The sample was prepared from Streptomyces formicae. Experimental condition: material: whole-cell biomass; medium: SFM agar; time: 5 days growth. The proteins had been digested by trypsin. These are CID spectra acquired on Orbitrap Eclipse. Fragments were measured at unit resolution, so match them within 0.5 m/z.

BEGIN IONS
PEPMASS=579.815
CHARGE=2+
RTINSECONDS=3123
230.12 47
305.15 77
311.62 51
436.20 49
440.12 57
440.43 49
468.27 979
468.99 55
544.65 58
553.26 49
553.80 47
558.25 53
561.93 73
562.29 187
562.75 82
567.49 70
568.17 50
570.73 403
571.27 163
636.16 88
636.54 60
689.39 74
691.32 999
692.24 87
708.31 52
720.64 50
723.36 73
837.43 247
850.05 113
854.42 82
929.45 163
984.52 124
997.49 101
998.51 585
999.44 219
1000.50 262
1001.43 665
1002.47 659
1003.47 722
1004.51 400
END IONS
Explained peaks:
- y3, 436.20
- y6, 691.32
- b1, 468.27
- b3, 636.16
- b4, 723.36
- b5, 837.43
- b6, 984.52
- y2-NH3, 305.15
- a1, 440.12
- precursor-H2O++, 570.73
- y6 iso1, 692.24
ID: [TMTpro]-YPASNFR 99%
PTMs: a TMTpro tag on the N-terminus
Chemical formula: C47[13C]7H80N12[15N]2O14
Bonds covered: 5 of 6
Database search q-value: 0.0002
Source protein: ABC alpha-glucoside transporter, inner membrane subunit AglF (KY5_3137, A0A291Q9J9)
Residues: 292-298